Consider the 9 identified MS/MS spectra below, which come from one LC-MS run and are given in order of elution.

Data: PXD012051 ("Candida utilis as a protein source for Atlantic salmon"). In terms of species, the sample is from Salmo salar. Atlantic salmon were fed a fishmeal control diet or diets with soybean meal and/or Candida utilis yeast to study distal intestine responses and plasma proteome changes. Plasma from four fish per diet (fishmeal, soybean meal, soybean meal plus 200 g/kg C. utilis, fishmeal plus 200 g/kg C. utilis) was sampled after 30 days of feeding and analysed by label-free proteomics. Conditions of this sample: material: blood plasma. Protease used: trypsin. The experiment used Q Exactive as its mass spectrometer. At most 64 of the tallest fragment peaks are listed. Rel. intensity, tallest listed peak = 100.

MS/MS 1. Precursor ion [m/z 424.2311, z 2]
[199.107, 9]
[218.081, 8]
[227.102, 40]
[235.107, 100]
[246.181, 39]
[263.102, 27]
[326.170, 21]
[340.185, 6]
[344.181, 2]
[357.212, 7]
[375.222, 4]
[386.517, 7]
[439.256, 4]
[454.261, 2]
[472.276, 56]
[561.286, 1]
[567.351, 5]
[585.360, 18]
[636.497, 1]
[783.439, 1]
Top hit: DFIPEVK, probability 99%
PTMs: none
Elemental formula: C40H62N8O12
Monoisotopic mass: 846.4487 Da
Source protein: Prothrombin (LOC106587117, A0A1S3PSI5)
Location: 252-258
Annotated peaks:
[199.107, 9] = internal PE-CO
[218.081, 8] = ?
[227.102, 40] = internal PE
[235.107, 100] = a2
[246.181, 39] = y2
[263.102, 27] = b2
[326.170, 21] = internal PEV
[340.185, 6] = internal IPE
[344.181, 2] = ?
[357.212, 7] = y3-H2O
[375.222, 4] = y3
[386.517, 7] = ?
[439.256, 4] = internal IPEV
[454.261, 2] = y4-H2O
[472.276, 56] = y4
[561.286, 1] = ?
[567.351, 5] = y5-H2O
[585.360, 18] = y5
[636.497, 1] = ?
[783.439, 1] = ?

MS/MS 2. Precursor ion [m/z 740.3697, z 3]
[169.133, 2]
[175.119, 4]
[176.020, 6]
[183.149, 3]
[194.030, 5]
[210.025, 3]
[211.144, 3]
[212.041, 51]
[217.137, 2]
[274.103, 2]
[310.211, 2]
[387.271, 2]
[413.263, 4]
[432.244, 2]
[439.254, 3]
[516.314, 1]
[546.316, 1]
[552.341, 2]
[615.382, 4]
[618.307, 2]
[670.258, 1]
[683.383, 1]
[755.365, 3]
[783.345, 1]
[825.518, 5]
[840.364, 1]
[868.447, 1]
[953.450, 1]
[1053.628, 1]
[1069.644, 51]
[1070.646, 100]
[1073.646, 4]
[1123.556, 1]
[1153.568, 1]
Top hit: SADMQHLGILGPMIHADIGDK, probability 90%
PTMs: none
Elemental formula: C95H155N27O30S2
Monoisotopic mass: 2218.0875 Da
Source protein: ferroxidase (cp, A0A1S3KL83)
Location: 853-873
Annotated peaks:
[169.133, 2] = ?
[175.119, 4] = ?
[176.020, 6] = ?
[183.149, 3] = ?
[194.030, 5] = ?
[210.025, 3] = ?
[211.144, 3] = ?
[212.041, 51] = ?
[217.137, 2] = ?
[274.103, 2] = b3
[310.211, 2] = ?
[387.271, 2] = ?
[413.263, 4] = ?
[432.244, 2] = y4
[439.254, 3] = ?
[516.314, 1] = ?
[546.316, 1] = ?
[552.341, 2] = ?
[615.382, 4] = ?
[618.307, 2] = y6
[670.258, 1] = b6
[683.383, 1] = ?
[755.365, 3] = y7
[783.345, 1] = b7
[825.518, 5] = ?
[840.364, 1] = b8
[868.447, 1] = y8
[953.450, 1] = b9
[1053.628, 1] = ?
[1069.644, 51] = ?
[1070.646, 100] = ?
[1073.646, 4] = ?
[1123.556, 1] = b11
[1153.568, 1] = y11

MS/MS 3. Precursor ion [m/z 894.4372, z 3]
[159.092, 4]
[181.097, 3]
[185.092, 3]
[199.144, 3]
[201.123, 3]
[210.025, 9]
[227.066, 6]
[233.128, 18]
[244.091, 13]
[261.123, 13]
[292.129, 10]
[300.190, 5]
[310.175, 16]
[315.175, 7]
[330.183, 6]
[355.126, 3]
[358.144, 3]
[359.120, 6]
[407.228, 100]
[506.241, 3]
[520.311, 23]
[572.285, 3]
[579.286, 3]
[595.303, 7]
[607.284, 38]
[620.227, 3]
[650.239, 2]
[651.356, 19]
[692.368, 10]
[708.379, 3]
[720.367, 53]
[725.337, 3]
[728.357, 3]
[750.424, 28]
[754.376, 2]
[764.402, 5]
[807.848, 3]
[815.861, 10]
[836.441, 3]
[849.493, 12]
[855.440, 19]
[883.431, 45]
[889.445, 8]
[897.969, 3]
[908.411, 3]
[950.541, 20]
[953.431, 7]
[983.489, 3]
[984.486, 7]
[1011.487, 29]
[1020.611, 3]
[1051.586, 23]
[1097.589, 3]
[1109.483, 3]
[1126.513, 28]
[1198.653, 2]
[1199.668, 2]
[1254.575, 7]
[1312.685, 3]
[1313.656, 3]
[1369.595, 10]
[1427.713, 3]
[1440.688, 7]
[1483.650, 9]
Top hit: TGRYELYQDQDNFTTVVMLPYK, probability 99%
PTMs: none
Elemental formula: C121H181N29O38S
Monoisotopic mass: 2680.2843 Da
Source protein: Alpha-1-antitrypsin homolog (LOC106608112, A0A1S3SAE4)
Location: 256-277
Annotated peaks:
[159.092, 4] = ?
[181.097, 3] = ?
[185.092, 3] = ?
[199.144, 3] = internal VV
[201.123, 3] = internal TV
[210.025, 9] = ?
[227.066, 6] = ?
[233.128, 18] = internal PY-CO
[244.091, 13] = internal QD
[261.123, 13] = internal PY
[292.129, 10] = internal YQ
[300.190, 5] = internal TVV
[310.175, 16] = y2
[315.175, 7] = b3
[330.183, 6] = internal VVM
[355.126, 3] = ?
[358.144, 3] = ?
[359.120, 6] = internal DQD
[407.228, 100] = y3
[506.241, 3] = b8++
[520.311, 23] = y4
[572.285, 3] = ?
[579.286, 3] = a5
[595.303, 7] = ?
[607.284, 38] = b5
[620.227, 3] = ?
[650.239, 2] = ?
[651.356, 19] = y5
[692.368, 10] = a6
[708.379, 3] = ?
[720.367, 53] = b6
[725.337, 3] = ?
[728.357, 3] = ?
[750.424, 28] = y6
[754.376, 2] = ?
[764.402, 5] = ?
[807.848, 3] = ?
[815.861, 10] = b13++
[836.441, 3] = ?
[849.493, 12] = y7
[855.440, 19] = a7
[883.431, 45] = b7
[889.445, 8] = ?
[897.969, 3] = ?
[908.411, 3] = ?
[950.541, 20] = y8
[953.431, 7] = ?
[983.489, 3] = a8
[984.486, 7] = ?
[1011.487, 29] = b8
[1020.611, 3] = ?
[1051.586, 23] = y9
[1097.589, 3] = ?
[1109.483, 3] = b9-NH3
[1126.513, 28] = b9
[1198.653, 2] = y10
[1199.668, 2] = ?
[1254.575, 7] = b10
[1312.685, 3] = y11
[1313.656, 3] = ?
[1369.595, 10] = b11
[1427.713, 3] = y12
[1440.688, 7] = ?
[1483.650, 9] = b12

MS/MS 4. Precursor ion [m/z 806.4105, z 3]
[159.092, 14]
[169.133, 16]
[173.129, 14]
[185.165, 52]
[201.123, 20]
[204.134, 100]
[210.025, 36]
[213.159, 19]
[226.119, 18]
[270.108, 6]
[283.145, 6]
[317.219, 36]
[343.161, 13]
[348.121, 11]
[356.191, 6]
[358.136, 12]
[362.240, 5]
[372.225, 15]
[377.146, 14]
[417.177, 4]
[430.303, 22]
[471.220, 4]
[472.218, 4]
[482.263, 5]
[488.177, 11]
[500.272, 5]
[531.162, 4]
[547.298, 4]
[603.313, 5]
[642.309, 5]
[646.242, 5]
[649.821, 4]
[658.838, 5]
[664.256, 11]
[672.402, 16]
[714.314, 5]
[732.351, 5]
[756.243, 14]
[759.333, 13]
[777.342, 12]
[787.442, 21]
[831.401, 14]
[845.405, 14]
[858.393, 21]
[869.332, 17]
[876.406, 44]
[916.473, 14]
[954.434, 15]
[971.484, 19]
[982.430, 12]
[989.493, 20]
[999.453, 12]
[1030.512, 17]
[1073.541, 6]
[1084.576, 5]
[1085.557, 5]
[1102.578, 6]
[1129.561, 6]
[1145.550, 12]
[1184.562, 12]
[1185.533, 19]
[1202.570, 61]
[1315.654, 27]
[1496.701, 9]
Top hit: VIGTEFNDLLIGDNEDNQLIGK, probability 99%
PTMs: none
Elemental formula: C105H169N27O38
Monoisotopic mass: 2416.2122 Da
Source protein: Uncharacterized protein (LOC106570873, A0ABM3CXL7)
Location: 1550-1571
Annotated peaks:
[159.092, 14] = ?
[169.133, 16] = ?
[173.129, 14] = ?
[185.165, 52] = a2
[201.123, 20] = ?
[204.134, 100] = y2
[210.025, 36] = ?
[213.159, 19] = b2
[226.119, 18] = ?
[270.108, 6] = ?
[283.145, 6] = ?
[317.219, 36] = y3
[343.161, 13] = internal NDL
[348.121, 11] = ?
[356.191, 6] = internal NQL
[358.136, 12] = internal DNQ
[362.240, 5] = ?
[372.225, 15] = ?
[377.146, 14] = internal FND
[417.177, 4] = ?
[430.303, 22] = y4
[471.220, 4] = internal DNQL
[472.218, 4] = ?
[482.263, 5] = b5-H2O
[488.177, 11] = ?
[500.272, 5] = b5
[531.162, 4] = ?
[547.298, 4] = ?
[603.313, 5] = ?
[642.309, 5] = ?
[646.242, 5] = ?
[649.821, 4] = y12-NH3++
[658.838, 5] = ?
[664.256, 11] = ?
[672.402, 16] = y6
[714.314, 5] = ?
[732.351, 5] = ?
[756.243, 14] = ?
[759.333, 13] = ?
[777.342, 12] = ?
[787.442, 21] = y7
[831.401, 14] = ?
[845.405, 14] = ?
[858.393, 21] = b8-H2O
[869.332, 17] = ?
[876.406, 44] = b8
[916.473, 14] = y8
[954.434, 15] = ?
[971.484, 19] = b9-H2O
[982.430, 12] = ?
[989.493, 20] = b9
[999.453, 12] = ?
[1030.512, 17] = y9
[1073.541, 6] = ?
[1084.576, 5] = b10-H2O
[1085.557, 5] = b10-NH3
[1102.578, 6] = b10
[1129.561, 6] = ?
[1145.550, 12] = y10
[1184.562, 12] = y11-H2O
[1185.533, 19] = y11-NH3
[1202.570, 61] = y11
[1315.654, 27] = y12
[1496.701, 9] = ?

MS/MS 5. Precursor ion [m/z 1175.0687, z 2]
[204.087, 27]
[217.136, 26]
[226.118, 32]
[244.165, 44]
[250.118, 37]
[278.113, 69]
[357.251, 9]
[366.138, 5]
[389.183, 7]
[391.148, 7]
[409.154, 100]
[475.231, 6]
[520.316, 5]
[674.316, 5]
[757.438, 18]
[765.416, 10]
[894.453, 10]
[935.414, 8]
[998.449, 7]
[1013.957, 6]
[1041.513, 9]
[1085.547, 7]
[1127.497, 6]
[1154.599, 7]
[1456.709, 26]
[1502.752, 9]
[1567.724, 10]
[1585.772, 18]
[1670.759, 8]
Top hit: NYMIGSVQGNMLFEGTSYLPK, probability 99%
PTMs: none
Elemental formula: C105H161N25O32S2
Monoisotopic mass: 2348.1181 Da
Annotated peaks:
[204.087, 27] = ?
[217.136, 26] = ?
[226.118, 32] = ?
[244.165, 44] = y2
[250.118, 37] = a2
[278.113, 69] = b2
[357.251, 9] = y3
[366.138, 5] = ?
[389.183, 7] = internal MIGS
[391.148, 7] = b3-H2O
[409.154, 100] = b3
[475.231, 6] = ?
[520.316, 5] = y4
[674.316, 5] = ?
[757.438, 18] = ?
[765.416, 10] = y7
[894.453, 10] = y8
[935.414, 8] = ?
[998.449, 7] = ?
[1013.957, 6] = ?
[1041.513, 9] = y9
[1085.547, 7] = ?
[1127.497, 6] = ?
[1154.599, 7] = y10
[1456.709, 26] = y13
[1502.752, 9] = ?
[1567.724, 10] = y14-NH3
[1585.772, 18] = ?
[1670.759, 8] = ?

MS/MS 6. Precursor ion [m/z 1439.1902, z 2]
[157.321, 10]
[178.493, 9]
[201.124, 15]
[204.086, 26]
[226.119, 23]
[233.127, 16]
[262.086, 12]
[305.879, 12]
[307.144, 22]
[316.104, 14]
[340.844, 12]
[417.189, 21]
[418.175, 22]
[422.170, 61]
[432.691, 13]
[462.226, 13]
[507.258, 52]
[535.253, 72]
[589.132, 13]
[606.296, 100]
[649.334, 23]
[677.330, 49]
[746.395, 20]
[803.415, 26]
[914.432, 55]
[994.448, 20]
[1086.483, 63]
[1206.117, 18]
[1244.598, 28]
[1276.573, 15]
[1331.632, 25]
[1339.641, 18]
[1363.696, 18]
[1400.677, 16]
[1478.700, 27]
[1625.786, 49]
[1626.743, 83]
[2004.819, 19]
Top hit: VTVTC(cam)TSGFWIFFSHLTEDTIQC(cam)K, probability 90%
PTMs: carbamidomethylation on C5 and carbamidomethylation on C23
Elemental formula: C130H193N31O39S2
Monoisotopic mass: 2876.3513 Da
Source protein: Complement factor H (LOC106595673, A0ABM3CBC1)
Location: 297-320
Annotated peaks:
[157.321, 10] = ?
[178.493, 9] = ?
[201.124, 15] = b2
[204.086, 26] = ?
[226.119, 23] = ?
[233.127, 16] = ?
[262.086, 12] = ?
[305.879, 12] = ?
[307.144, 22] = y2
[316.104, 14] = ?
[340.844, 12] = ?
[417.189, 21] = y3-H2O
[418.175, 22] = y3-NH3
[422.170, 61] = ?
[432.691, 13] = ?
[462.226, 13] = ?
[507.258, 52] = ?
[535.253, 72] = ?
[589.132, 13] = ?
[606.296, 100] = ?
[649.334, 23] = y5
[677.330, 49] = ?
[746.395, 20] = ?
[803.415, 26] = ?
[914.432, 55] = ?
[994.448, 20] = y8
[1086.483, 63] = ?
[1206.117, 18] = ?
[1244.598, 28] = y10
[1276.573, 15] = ?
[1331.632, 25] = y11
[1339.641, 18] = ?
[1363.696, 18] = ?
[1400.677, 16] = ?
[1478.700, 27] = y12
[1625.786, 49] = ?
[1626.743, 83] = ?
[2004.819, 19] = ?

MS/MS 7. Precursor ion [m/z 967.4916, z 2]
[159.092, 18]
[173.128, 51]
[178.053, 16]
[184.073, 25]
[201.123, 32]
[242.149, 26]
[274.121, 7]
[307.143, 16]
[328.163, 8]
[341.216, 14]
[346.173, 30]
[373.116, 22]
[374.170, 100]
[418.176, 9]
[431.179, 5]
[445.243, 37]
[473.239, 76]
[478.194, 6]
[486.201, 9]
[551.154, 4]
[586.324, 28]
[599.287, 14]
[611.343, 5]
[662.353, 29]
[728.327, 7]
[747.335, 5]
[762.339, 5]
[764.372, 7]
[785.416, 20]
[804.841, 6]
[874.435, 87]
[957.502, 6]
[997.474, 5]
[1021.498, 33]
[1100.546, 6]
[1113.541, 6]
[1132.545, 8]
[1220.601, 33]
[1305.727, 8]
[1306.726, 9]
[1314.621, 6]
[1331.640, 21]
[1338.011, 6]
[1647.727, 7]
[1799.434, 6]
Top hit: (pyro)-QYVVLQAQFPDC(cam)LLEK, probability 99%
PTMs: cyclisation to pyroglutamate on the N-terminus and carbamidomethylation on C12
Elemental formula: C89H136N20O26S
Monoisotopic mass: 1932.9655 Da
Source protein: Complement C3 (LOC106605128, A0ABM3ETF7)
Location: 107-122
Annotated peaks:
[159.092, 18] = ?
[173.128, 51] = ?
[178.053, 16] = ?
[184.073, 25] = ?
[201.123, 32] = ?
[242.149, 26] = internal LQ
[274.121, 7] = internal C(cam)L
[307.143, 16] = ?
[328.163, 8] = internal QAQ
[341.216, 14] = internal VLQ
[346.173, 30] = a3
[373.116, 22] = internal PDC(cam)
[374.170, 100] = b3
[418.176, 9] = ?
[431.179, 5] = ?
[445.243, 37] = a4
[473.239, 76] = b4
[478.194, 6] = ?
[486.201, 9] = internal PDC(cam)L
[551.154, 4] = ?
[586.324, 28] = b5
[599.287, 14] = internal PDC(cam)LL
[611.343, 5] = ?
[662.353, 29] = y5
[728.327, 7] = internal PDC(cam)LLE
[747.335, 5] = ?
[762.339, 5] = ?
[764.372, 7] = ?
[785.416, 20] = b7
[804.841, 6] = ?
[874.435, 87] = y7
[957.502, 6] = ?
[997.474, 5] = ?
[1021.498, 33] = y8
[1100.546, 6] = ?
[1113.541, 6] = ?
[1132.545, 8] = y9-NH3
[1220.601, 33] = y10
[1305.727, 8] = ?
[1306.726, 9] = ?
[1314.621, 6] = ?
[1331.640, 21] = y11-NH3
[1338.011, 6] = ?
[1647.727, 7] = ?
[1799.434, 6] = ?

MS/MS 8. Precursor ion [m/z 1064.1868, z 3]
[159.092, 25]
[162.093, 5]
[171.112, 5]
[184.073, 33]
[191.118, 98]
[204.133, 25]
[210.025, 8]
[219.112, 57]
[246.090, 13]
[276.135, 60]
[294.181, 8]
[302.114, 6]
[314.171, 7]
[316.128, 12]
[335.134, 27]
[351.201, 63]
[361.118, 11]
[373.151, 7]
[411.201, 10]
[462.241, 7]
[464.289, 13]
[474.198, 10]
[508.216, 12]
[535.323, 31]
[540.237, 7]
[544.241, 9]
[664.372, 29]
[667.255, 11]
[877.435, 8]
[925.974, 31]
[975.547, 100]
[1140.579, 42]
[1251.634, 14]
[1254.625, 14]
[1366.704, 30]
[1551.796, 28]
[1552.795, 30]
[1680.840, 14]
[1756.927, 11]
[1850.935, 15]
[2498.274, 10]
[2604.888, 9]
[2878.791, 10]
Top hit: AFGYNMDIWEIGIEGKDFEPTIEALFGK, probability 90%
PTMs: none
Elemental formula: C149H216N32O44S
Monoisotopic mass: 3189.5369 Da
Source protein: Apolipoprotein B-100 (LOC106571178, A0A1S3M854)
Location: 675-702
Annotated peaks:
[159.092, 25] = imm W
[162.093, 5] = ?
[171.112, 5] = internal IG
[184.073, 33] = ?
[191.118, 98] = a2
[204.133, 25] = y2
[210.025, 8] = ?
[219.112, 57] = b2
[246.090, 13] = internal NM
[276.135, 60] = b3
[294.181, 8] = ?
[302.114, 6] = ?
[314.171, 7] = internal IEA
[316.128, 12] = internal WE
[335.134, 27] = internal GYN
[351.201, 63] = y3
[361.118, 11] = internal NMD
[373.151, 7] = ?
[411.201, 10] = ?
[462.241, 7] = ?
[464.289, 13] = y4
[474.198, 10] = internal NMDI
[508.216, 12] = ?
[535.323, 31] = y5
[540.237, 7] = ?
[544.241, 9] = internal DIWE
[664.372, 29] = y6
[667.255, 11] = b6-NH3
[877.435, 8] = ?
[925.974, 31] = y17++
[975.547, 100] = y9
[1140.579, 42] = ?
[1251.634, 14] = ?
[1254.625, 14] = ?
[1366.704, 30] = y12
[1551.796, 28] = y14
[1552.795, 30] = y14 isotope
[1680.840, 14] = y15
[1756.927, 11] = ?
[1850.935, 15] = y17
[2498.274, 10] = ?
[2604.888, 9] = ?
[2878.791, 10] = ?

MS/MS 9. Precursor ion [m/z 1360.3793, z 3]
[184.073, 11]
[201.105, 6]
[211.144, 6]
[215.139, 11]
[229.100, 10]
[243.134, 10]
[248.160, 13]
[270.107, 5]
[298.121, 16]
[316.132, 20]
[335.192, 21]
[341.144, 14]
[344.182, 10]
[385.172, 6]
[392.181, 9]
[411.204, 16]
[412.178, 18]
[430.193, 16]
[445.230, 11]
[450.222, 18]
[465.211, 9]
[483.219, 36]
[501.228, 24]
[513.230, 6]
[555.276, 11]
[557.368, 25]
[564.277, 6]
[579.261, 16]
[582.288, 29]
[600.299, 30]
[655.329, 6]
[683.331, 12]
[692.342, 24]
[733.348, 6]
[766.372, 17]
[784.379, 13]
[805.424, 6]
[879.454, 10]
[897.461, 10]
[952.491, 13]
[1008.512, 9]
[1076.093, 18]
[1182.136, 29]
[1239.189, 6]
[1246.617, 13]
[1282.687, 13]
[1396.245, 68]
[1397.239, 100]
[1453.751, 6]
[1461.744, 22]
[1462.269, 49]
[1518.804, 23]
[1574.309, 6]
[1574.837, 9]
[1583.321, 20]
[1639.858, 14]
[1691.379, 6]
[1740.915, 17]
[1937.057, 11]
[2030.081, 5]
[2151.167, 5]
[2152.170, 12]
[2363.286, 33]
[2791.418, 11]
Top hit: GTEAAAVTTIEIMPMSLPDTIMLNRPFLLFILEDSTK, probability 90%
PTMs: none
Elemental formula: C183H300N42O56S3
Monoisotopic mass: 4078.1080 Da
Source protein: Alpha-1-antitrypsin homolog (LOC106608112, A0A1S3SAE4)
Location: 376-412
Annotated peaks:
[184.073, 11] = ?
[201.105, 6] = internal MP-CO
[211.144, 6] = internal LP
[215.139, 11] = internal TI
[229.100, 10] = internal MP
[243.134, 10] = internal IE
[248.160, 13] = y2
[270.107, 5] = b3-H2O
[298.121, 16] = internal PMS-H2O
[316.132, 20] = internal PMS
[335.192, 21] = y3
[341.144, 14] = b4-H2O
[344.182, 10] = internal TIE
[385.172, 6] = ?
[392.181, 9] = ?
[411.204, 16] = ?
[412.178, 18] = b5-H2O
[430.193, 16] = b5
[445.230, 11] = internal TTIE
[450.222, 18] = y4
[465.211, 9] = ?
[483.219, 36] = b6-H2O
[501.228, 24] = b6
[513.230, 6] = ?
[555.276, 11] = ?
[557.368, 25] = ?
[564.277, 6] = ?
[579.261, 16] = y5
[582.288, 29] = b7-H2O
[600.299, 30] = b7
[655.329, 6] = ?
[683.331, 12] = b8-H2O
[692.342, 24] = y6
[733.348, 6] = ?
[766.372, 17] = ?
[784.379, 13] = b9-H2O
[805.424, 6] = y7
[879.454, 10] = ?
[897.461, 10] = b10-H2O
[952.491, 13] = y8
[1008.512, 9] = ?
[1076.093, 18] = y18++
[1182.136, 29] = y20++
[1239.189, 6] = ?
[1246.617, 13] = ?
[1282.687, 13] = ?
[1396.245, 68] = y24++
[1397.239, 100] = ?
[1453.751, 6] = ?
[1461.744, 22] = y25++
[1462.269, 49] = ?
[1518.804, 23] = ?
[1574.309, 6] = y27-NH3++
[1574.837, 9] = ?
[1583.321, 20] = ?
[1639.858, 14] = ?
[1691.379, 6] = ?
[1740.915, 17] = ?
[1937.057, 11] = y16
[2030.081, 5] = ?
[2151.167, 5] = y18
[2152.170, 12] = y18 isotope
[2363.286, 33] = y20
[2791.418, 11] = ?